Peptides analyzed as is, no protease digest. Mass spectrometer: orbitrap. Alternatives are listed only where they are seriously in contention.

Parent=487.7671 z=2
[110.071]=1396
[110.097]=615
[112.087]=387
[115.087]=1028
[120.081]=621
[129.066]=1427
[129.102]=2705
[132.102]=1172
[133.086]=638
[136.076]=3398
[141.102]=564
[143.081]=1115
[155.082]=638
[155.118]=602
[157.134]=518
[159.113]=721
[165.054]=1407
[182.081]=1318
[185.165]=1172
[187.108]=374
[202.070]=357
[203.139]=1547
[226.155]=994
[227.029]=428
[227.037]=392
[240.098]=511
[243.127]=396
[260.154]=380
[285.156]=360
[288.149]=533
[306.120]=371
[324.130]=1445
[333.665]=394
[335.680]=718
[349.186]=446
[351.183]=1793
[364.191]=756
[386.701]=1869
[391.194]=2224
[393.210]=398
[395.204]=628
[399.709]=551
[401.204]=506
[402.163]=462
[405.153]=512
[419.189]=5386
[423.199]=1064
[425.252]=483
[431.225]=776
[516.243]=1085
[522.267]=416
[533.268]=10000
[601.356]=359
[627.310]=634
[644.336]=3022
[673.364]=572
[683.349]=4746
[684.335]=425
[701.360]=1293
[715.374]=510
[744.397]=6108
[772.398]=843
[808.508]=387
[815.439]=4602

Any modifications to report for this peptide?
None to report.

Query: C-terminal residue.
Leucine or isoleucine (L/I).

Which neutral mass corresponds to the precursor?
That works out to 973.520 Da: (m/z − 1.00728) × 2.

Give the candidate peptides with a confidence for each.
RMMPKGAAL (confident, 99%)

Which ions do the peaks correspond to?
- y1, 132.102
- y2, 203.139
- b2, 288.149
- b3, 419.189
- b4, 516.243
- b5, 644.336
- b6, 701.360
- b6 2+, 351.183
- b7, 772.398
- b7 2+, 386.701
- y7-NH3 2+, 335.680
- y8-NH3 2+, 401.204
- b3-NH3, 402.163
- b5-NH3, 627.310
- b6-H2O, 683.349
- b6-NH3, 684.335
- a2, 260.154
- a3, 391.194
- a6, 673.364
- a7, 744.397
- PKGAA internal, 425.252
- imm. R-NH3, 112.087

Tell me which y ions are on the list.
y1 and y2.